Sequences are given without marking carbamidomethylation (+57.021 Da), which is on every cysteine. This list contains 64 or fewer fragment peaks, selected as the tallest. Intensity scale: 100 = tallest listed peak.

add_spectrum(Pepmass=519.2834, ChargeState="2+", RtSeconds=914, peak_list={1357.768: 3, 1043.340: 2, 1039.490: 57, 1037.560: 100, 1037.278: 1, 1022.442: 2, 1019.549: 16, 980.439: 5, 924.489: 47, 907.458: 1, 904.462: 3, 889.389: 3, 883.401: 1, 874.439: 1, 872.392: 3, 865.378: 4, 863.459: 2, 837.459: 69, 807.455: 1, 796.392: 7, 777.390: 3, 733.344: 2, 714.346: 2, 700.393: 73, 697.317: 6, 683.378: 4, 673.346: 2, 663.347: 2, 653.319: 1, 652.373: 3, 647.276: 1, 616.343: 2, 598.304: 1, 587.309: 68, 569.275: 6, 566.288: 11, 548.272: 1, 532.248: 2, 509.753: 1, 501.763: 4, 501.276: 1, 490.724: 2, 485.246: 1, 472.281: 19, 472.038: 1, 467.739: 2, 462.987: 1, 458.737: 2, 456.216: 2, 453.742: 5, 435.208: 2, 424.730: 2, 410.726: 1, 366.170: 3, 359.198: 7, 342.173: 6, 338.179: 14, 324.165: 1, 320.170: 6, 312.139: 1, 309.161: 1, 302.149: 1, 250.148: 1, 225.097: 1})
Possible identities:
#1 LSHLDIPSR	99%
Calculated monoisotopic mass: 1036.5665 Da | Error: -13.8 ppm | Matched intensity: 71% | From protein: choline-phosphate cytidylyltransferase (PDIGIT_LOCUS11350, A0A9W4XNP4) | Protein's organism: Periconia digitata | Measured neutral mass: 1036.552 Da
Peaks accounted for: y3 (359.198), y4 (472.281), y5 (587.309), y6 (700.393), y7 (837.459), y8 (924.489), b3 (338.179), b5 (566.288), b8 (863.459), y3-NH3 (342.173), y6-NH3 (683.378), y7-NH3++ (410.726), y8-NH3 (907.458), y8-H2O++ (453.742), b3-H2O (320.170), b5-H2O (548.272), p (1037.560), int. SH (225.097)

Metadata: This sample is of Periconia digitata origin. Sample conditions: strain: Y3 (CNCM I-4278); material: mycelium. Digest: trypsin. Instrument used: timsTOF Pro.